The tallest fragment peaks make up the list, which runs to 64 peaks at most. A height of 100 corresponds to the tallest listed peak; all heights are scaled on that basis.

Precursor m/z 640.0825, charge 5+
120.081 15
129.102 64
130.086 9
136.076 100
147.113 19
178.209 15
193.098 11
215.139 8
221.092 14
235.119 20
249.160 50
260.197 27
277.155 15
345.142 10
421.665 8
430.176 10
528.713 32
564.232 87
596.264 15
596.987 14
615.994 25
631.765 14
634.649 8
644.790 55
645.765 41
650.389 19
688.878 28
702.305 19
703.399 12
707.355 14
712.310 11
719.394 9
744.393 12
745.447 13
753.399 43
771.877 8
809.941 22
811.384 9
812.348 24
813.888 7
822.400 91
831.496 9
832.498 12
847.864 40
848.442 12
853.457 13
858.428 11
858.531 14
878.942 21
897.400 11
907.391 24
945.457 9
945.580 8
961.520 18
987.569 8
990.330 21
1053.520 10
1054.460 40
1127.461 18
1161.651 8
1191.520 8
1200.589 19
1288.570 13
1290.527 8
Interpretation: no reliable match

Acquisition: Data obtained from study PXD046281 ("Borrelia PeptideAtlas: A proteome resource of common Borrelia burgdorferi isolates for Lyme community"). The sample material stems from Borreliella burgdorferi. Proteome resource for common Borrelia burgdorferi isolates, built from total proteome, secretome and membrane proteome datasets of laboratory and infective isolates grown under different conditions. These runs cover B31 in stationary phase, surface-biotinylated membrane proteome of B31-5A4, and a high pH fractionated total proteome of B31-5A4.